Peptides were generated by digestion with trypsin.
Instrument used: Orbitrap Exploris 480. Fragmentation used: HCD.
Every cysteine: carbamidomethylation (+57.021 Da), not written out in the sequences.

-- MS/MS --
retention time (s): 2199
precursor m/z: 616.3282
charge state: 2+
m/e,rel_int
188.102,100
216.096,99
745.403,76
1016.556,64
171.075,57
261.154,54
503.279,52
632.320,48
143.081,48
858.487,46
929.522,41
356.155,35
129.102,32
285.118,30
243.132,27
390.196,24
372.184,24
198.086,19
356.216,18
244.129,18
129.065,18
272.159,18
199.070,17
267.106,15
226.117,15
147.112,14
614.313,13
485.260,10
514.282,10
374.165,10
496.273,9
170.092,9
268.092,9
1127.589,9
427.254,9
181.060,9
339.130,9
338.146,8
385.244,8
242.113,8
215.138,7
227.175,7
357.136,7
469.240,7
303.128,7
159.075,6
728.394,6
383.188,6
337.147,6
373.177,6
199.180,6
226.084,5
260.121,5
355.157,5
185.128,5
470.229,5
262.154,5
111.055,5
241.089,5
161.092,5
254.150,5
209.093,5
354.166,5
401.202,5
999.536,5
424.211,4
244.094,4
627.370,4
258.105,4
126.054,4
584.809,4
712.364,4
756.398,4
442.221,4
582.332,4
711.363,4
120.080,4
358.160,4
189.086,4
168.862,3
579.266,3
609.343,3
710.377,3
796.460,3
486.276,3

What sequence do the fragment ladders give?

In neutral form, the 2+ precursor at m/z 616.3282 has a mass of 1230.642 Da.

The y ladder begins at 19.018 (water plus a proton) and is read from the C-terminus:
y1 147.112: +128.094 = K
y2 261.154: +114.042 = N
y3 390.196: +129.042 = E
y4 503.279: +113.083 = L/I
y5 632.320: +129.041 = E
y6 745.403: +113.083 = L/I
y7 858.487: +113.084 = L/I
y8 929.522: +71.035 = A
y9 1016.556: +87.034 = S
Step from the final y ion to the whole peptide (MH+): 215.09 = a gap that fits N + T, or Q + S (order open)

b ladder, starting at 1.007 for a proton, read from the N-terminus:
b2 216.096: +215.089 = a gap that fits N + T, or Q + S (order open)
b3 303.128: +87.032 = S
b4 374.165: +71.037 = A

The steps fix (215.089 Da)SALLELENK, where a mass stands for residues that they leave open. I and L are not distinguished.

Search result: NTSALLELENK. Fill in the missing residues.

NT accounts for the 215.089 gap (calc. 215.091).
The whole peptide comes to 1230.646 Da, against 1230.642 measured.

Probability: 99%
Peaks accounted for: 147.112 [y1] | 261.154 [y2] | 390.196 [y3] | 503.279 [y4] | 632.320 [y5] | 745.403 [y6] | 858.487 [y7] | 929.522 [y8] | 1016.556 [y9] | 216.096 [b2] | 303.128 [b3] | 374.165 [b4] | 129.102 [y1-H2O] | 244.129 [y2-NH3] | 372.184 [y3-H2O] | 614.313 [y5-H2O] | 999.536 [y9-NH3] | 198.086 [b2-H2O] | 199.070 [b2-NH3] | 285.118 [b3-H2O] | 356.155 [b4-H2O] | 357.136 [b4-NH3] | 469.240 [b5-H2O] | 711.363 [b7-H2O] | 188.102 [a2] | 159.075 [int(SA)] | 161.092 [int(TS-CO)] | 171.075 [int(TS-H2O)] | 185.128 [int(AL)] | 189.086 [int(TS)] | 199.180 [int(LL-CO)] | 215.138 [int(LE-CO)] | 227.175 [int(LL)] | 242.113 [int(TSA-H2O)] | 243.132 [int(LE)] | 254.150 [int(SAL-H2O)] | 260.121 [int(TSA)] | 272.159 [int(SAL)] | 356.216 [int(LLE)] | 385.244 [int(SALL)] | 427.254 [int(ALLE)] | 485.260 [int(LELE)]